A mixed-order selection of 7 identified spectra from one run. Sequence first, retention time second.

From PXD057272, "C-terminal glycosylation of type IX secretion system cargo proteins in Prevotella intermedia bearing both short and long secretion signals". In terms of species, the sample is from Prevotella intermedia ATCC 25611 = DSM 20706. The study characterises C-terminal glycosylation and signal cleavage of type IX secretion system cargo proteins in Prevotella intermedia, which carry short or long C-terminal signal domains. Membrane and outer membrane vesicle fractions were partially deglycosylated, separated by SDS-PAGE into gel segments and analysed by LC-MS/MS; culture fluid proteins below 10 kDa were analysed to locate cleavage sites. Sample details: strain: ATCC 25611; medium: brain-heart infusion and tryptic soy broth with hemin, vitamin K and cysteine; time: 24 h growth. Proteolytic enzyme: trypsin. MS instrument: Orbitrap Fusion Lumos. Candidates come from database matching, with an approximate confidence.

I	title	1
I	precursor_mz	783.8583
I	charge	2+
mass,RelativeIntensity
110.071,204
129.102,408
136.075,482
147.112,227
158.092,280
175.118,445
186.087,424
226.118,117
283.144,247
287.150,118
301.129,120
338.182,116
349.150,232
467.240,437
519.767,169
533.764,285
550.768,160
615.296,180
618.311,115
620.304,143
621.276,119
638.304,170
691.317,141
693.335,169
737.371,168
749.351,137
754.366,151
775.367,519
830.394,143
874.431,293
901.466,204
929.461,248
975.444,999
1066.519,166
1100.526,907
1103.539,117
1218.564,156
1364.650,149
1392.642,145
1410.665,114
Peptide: NAYDKPEMGEEGVK (confidence 99%)
Fragment annotation: 129.102 y1-H2O; 136.075 Imm-Y; 147.112 y1; 158.092 a2; 186.087 b2; 349.150 b3; 618.311 y6; 691.317 y12^2; 749.351 y7; 975.444 y9; 1103.539 y10; 1218.564 y11
Probably mixed in: YFRPEHVHYYR [z=2] - 175.118 y1; 338.182 y2; 467.240 b3; 638.304 y4; 693.335 b5; 737.371 y5; 830.394 b6; 874.431 y6; 929.461 b7; 1066.519 b8; 1100.526 y8; 1392.642 b10
Elution time: 23.8 minutes

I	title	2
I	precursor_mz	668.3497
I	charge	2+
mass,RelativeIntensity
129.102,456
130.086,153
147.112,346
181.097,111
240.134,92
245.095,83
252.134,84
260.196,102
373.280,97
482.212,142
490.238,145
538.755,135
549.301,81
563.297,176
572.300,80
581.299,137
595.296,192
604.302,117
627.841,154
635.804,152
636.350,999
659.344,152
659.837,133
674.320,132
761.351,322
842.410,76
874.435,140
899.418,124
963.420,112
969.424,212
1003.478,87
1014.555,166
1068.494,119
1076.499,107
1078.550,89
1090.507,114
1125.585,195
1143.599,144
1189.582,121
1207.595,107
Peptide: KEGM(ox)TREDLLK (confidence 99%)
Fragment annotation: 129.102 y1-H2O; 130.086 y1-NH3; 147.112 y1; 240.134 b2-H2O; 260.196 y2; 373.280 y3; 482.212 b8^2; 538.755 b9^2; 572.300 y10-CH4SO^2; 595.296 b10^2; 604.302 y10^2; 636.350 precursor-CH4SO^2; 659.344 precursor-H2O^2; 659.837 precursor-NH3^2; 899.418 b8-CH4SO; 963.420 b8; 1014.555 y9-CH4SO; 1076.499 b9; 1078.550 y9; 1125.585 b10-CH4SO; 1143.599 y10-CH4SO; 1189.582 b10; 1207.595 y10
Probably mixed in: M(ox)PSELSGGEQQR [z=2] - 245.095 b2; 674.320 y6; 761.351 y7; 874.435 y8; 1003.478 y9; 1090.507 y10
Elution time: 20.9 minutes

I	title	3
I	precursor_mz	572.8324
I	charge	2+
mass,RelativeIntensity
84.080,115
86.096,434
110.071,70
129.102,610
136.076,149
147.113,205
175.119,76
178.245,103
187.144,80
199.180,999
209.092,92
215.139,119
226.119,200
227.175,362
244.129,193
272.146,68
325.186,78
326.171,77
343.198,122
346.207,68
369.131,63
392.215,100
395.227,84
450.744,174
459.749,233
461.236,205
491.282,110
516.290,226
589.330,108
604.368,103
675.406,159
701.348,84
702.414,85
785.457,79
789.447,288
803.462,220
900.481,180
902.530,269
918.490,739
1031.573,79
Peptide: LIESLKDQAK (confidence 99%)
Fragment annotation: 84.080 Imm-K-NH3; 86.096 Imm-L/I; 129.102 y1-H2O; 147.113 y1; 199.180 a2; 227.175 b2; 343.198 y6-NH3^2; 346.207 y3; 395.227 y7^2; 450.744 y8-H2O^2; 459.749 y8^2; 461.236 y4; 516.290 y9^2; 589.330 y5; 702.414 y6; 789.447 y7; 900.481 y8-H2O; 918.490 y8; 1031.573 y9
Probably mixed in: DKVQAIVSGTK [z=2] - 244.129 b2; 392.215 y4; 491.282 y5; 604.368 y6; 675.406 y7; 803.462 y8; 902.530 y9
Elution time: 24.1 minutes

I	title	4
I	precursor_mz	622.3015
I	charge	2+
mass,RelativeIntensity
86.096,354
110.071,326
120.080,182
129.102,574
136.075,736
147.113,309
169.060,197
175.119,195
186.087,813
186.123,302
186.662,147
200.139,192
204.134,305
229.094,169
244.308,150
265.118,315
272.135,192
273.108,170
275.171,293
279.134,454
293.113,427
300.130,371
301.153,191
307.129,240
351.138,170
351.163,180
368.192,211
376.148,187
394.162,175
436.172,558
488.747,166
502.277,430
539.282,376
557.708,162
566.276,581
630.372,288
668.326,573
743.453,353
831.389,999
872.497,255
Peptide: ANNLYETYAGK (confidence 99%)
Fragment annotation: 86.096 Imm-L/I; 129.102 y1-H2O; 136.075 Imm-Y; 147.113 y1; 169.060 b2-NH3; 186.087 b2; 186.123 y2-H2O; 204.134 y2; 229.094 internal NN; 265.118 internal TY; 272.135 a3; 275.171 y3; 293.113 internal YE; 300.130 b3; 376.148 internal YET-H2O; 394.162 internal YET; 539.282 y5; 668.326 y6; 831.389 y7
Elution time: 29.2 minutes

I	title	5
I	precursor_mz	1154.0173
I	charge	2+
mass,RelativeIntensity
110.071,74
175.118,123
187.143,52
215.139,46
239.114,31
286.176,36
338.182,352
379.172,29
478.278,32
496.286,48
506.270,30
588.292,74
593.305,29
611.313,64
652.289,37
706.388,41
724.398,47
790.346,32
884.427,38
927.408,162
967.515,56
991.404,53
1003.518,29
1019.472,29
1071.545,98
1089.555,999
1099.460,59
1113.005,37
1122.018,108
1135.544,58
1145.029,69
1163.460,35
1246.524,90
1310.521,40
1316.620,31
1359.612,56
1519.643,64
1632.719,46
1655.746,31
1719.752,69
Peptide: TIATHSLC(cam)IFGDHSDVM(ox)AC(cam)R (confidence 99%)
Fragment annotation: 110.071 Imm-H; 175.118 y1; 187.143 a2; 215.139 b2; 286.176 b3; 338.182 internal HSL; 506.270 b5-H2O; 588.292 y5-CH4SO; 593.305 b6-H2O; 611.313 b6; 652.289 y5; 706.388 b7-H2O; 724.398 b7; 790.346 y7-CH4SO; 884.427 b8; 927.408 y8-CH4SO; 991.404 y8; 1099.460 y10-CH4SO; 1122.018 precursor-CH4SO^2; 1163.460 y10; 1246.524 y11-CH4SO; 1310.521 y11; 1316.620 b12; 1359.612 y12-CH4SO; 1519.643 y13-CH4SO; 1632.719 y14-CH4SO; 1655.746 b15; 1719.752 y15-CH4SO
Elution time: 33.5 minutes

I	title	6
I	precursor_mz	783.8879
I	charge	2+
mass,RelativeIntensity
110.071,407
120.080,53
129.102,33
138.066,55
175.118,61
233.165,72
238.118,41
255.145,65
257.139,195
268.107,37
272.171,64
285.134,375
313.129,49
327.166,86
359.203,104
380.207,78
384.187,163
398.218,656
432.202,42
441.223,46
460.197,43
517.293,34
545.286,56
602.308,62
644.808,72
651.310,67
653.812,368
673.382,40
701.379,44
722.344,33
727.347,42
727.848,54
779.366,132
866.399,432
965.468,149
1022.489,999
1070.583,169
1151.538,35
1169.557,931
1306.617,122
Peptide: IFHFGVSGAYESPR (confidence 99%)
Fragment annotation: 110.071 Imm-H; 120.080 Imm-F; 175.118 y1; 233.165 a2; 255.145 y2-NH3; 257.139 internal FH-CO; 272.171 y2; 285.134 internal FH; 359.203 y3; 380.207 b3-H2O; 398.218 b3; 432.202 internal FHF; 441.223 internal HFGV; 517.293 a4; 545.286 b4; 602.308 b5; 644.808 y12-H2O^2; 651.310 y5; 653.812 y12^2; 673.382 a6; 701.379 b6; 722.344 y6; 727.347 y13^2; 727.848 y13^2 iso1; 779.366 y7; 866.399 y8; 965.468 y9; 1022.489 y10; 1151.538 y11-H2O; 1169.557 y11; 1306.617 y12
Elution time: 35.3 minutes

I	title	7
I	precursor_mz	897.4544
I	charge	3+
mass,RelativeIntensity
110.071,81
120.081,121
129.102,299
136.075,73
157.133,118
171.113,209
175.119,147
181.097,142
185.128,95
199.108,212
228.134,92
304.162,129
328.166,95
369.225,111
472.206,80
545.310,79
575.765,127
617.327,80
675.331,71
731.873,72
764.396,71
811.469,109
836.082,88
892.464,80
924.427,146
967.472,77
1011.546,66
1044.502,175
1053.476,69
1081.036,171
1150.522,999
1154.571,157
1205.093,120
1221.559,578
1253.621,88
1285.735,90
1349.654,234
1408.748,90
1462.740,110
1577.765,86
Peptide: IAPTFGGINLEDIKAPEC(cam)FAIEER (confidence 99%)
Fragment annotation: 120.081 Imm-F; 157.133 a2; 171.113 internal GI; 175.119 y1; 181.097 internal PT-H2O; 185.128 b2; 199.108 internal PT; 228.134 internal IN; 304.162 y2; 472.206 internal NLED; 575.765 y9^2; 617.327 y5; 675.331 y11^2; 731.873 y12^2; 764.396 y6; 836.082 y22^3; 924.427 y7; 967.472 y16^2; 1053.476 y8; 1081.036 y19^2; 1150.522 y9; 1154.571 y20^2; 1205.093 y21^2; 1221.559 y10; 1253.621 y22^2; 1349.654 y11; 1462.740 y12; 1577.765 y13
Elution time: 50.2 minutes